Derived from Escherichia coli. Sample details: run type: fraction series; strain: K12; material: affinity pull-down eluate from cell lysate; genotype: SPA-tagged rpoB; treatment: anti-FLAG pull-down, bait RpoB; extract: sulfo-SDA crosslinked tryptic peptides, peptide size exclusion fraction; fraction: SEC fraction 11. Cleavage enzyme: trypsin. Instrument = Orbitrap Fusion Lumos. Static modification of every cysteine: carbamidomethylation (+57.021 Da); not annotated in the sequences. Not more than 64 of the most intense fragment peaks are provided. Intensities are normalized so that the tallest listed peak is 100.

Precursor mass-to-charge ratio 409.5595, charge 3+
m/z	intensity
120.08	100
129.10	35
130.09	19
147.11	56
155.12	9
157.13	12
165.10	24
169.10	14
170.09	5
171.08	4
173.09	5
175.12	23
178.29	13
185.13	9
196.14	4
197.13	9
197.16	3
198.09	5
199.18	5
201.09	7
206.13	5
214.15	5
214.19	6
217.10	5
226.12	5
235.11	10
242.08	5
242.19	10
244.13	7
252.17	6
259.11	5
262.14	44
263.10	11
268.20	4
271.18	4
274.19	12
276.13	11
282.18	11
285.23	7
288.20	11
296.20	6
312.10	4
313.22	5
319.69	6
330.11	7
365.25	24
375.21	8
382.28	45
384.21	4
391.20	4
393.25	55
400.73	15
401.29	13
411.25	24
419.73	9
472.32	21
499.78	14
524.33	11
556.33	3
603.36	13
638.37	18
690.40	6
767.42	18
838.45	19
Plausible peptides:
#1 FQLAENIHVR - very strong, 99%
Elemental formula: C55H87N17O15
Theoretical neutral mass: 1225.6568 Da
Error: -0.1 ppm
Share of listed intensity explained: 30%
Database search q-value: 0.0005
Neutral mass: 1225.657 Da
Order not shown by the fragments: F1-Q2
Matched peaks:
120.08	100	Imm-F
129.10	35	?
130.09	19	?
147.11	56	?
155.12	9	?
157.13	12	?
165.10	24	?
169.10	14	?
170.09	5	?
171.08	4	?
173.09	5	?
175.12	23	y1
178.29	13	?
185.13	9	?
196.14	4	?
197.13	9	?
197.16	3	?
198.09	5	?
199.18	5	?
201.09	7	?
206.13	5	y3^2+
214.15	5	?
214.19	6	?
217.10	5	?
226.12	5	?
235.11	10	?
242.08	5	?
242.19	10	?
244.13	7	?
252.17	6	?
259.11	5	b2-NH3
262.14	44	?
263.10	11	?
268.20	4	?
271.18	4	?
274.19	12	y2
276.13	11	b2
282.18	11	?
285.23	7	?
288.20	11	?
296.20	6	?
312.10	4	?
313.22	5	?
319.69	6	y5^2+
330.11	7	?
365.25	24	?
375.21	8	y6-H2O^2+
382.28	45	?
384.21	4	y6^2+
391.20	4	?
393.25	55	?
400.73	15	?
401.29	13	?
411.25	24	y3
419.73	9	y7^2+
472.32	21	?
499.78	14	?
524.33	11	y4
556.33	3	?
603.36	13	?
638.37	18	y5
690.40	6	?
767.42	18	y6
838.45	19	y7